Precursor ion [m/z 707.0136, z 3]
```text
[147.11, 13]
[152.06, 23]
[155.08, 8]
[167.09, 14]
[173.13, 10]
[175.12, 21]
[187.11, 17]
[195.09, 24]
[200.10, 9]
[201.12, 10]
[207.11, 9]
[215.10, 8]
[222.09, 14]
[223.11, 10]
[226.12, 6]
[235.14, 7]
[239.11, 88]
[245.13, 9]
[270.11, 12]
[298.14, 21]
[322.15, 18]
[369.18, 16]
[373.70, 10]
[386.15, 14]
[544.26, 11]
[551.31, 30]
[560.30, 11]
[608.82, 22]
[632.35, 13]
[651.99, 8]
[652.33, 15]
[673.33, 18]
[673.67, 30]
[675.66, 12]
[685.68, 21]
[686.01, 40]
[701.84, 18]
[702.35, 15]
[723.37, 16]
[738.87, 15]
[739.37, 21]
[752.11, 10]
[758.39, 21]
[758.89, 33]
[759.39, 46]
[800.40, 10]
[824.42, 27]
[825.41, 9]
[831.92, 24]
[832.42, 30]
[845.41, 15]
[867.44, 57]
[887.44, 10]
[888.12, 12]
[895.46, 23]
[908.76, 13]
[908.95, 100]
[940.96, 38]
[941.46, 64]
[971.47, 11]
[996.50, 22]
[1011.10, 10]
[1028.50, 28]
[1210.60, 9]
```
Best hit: THM(ox)AFLADDLLEGREAGTR (0.99)
PTMs: oxidation on M3 | Error: +1.2 ppm | Species: Caulobacter vibrioides | Observed mass: 2118.019 Da
What each peak is:
```text
[147.11, 13] = unassigned
[152.06, 23] = unassigned
[155.08, 8] = unassigned
[167.09, 14] = unassigned
[173.13, 10] = unassigned
[175.12, 21] = y1
[187.11, 17] = unassigned
[195.09, 24] = unassigned
[200.10, 9] = unassigned
[201.12, 10] = unassigned
[207.11, 9] = unassigned
[215.10, 8] = unassigned
[222.09, 14] = unassigned
[223.11, 10] = unassigned
[226.12, 6] = unassigned
[235.14, 7] = unassigned
[239.11, 88] = b2
[245.13, 9] = unassigned
[270.11, 12] = unassigned
[298.14, 21] = unassigned
[322.15, 18] = b3-CH4SO
[369.18, 16] = unassigned
[373.70, 10] = y7^2+
[386.15, 14] = b3
[544.26, 11] = unassigned
[551.31, 30] = y10^2+
[560.30, 11] = unassigned
[608.82, 22] = y11^2+
[632.35, 13] = unassigned
[651.99, 8] = unassigned
[652.33, 15] = unassigned
[673.33, 18] = y18^3+
[673.67, 30] = unassigned
[675.66, 12] = unassigned
[685.68, 21] = prec-CH4SO^3+
[686.01, 40] = prec-CH4SO^3+ iso1
[701.84, 18] = unassigned
[702.35, 15] = unassigned
[723.37, 16] = unassigned
[738.87, 15] = unassigned
[739.37, 21] = unassigned
[752.11, 10] = unassigned
[758.39, 21] = y14^2+
[758.89, 33] = unassigned
[759.39, 46] = unassigned
[800.40, 10] = unassigned
[824.42, 27] = unassigned
[825.41, 9] = unassigned
[831.92, 24] = y15^2+
[832.42, 30] = y15^2+ iso1
[845.41, 15] = unassigned
[867.44, 57] = y16^2+
[887.44, 10] = unassigned
[888.12, 12] = unassigned
[895.46, 23] = unassigned
[908.76, 13] = unassigned
[908.95, 100] = unassigned
[940.96, 38] = y17^2+
[941.46, 64] = y17^2+ iso1
[971.47, 11] = unassigned
[996.50, 22] = unassigned
[1011.10, 10] = unassigned
[1028.50, 28] = unassigned
[1210.60, 9] = unassigned
```

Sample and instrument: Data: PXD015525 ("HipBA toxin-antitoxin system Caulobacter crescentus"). organism=Caulobacter vibrioides NA1000. The sample: strain: NA1000; material: cells; genotype: wild type; time: exponential phase; medium: PYE; extract: SCX fraction, IMAC phosphopeptide enrichment. For digestion, trypsin was used. Data were collected with HCD fragmentation on Q Exactive.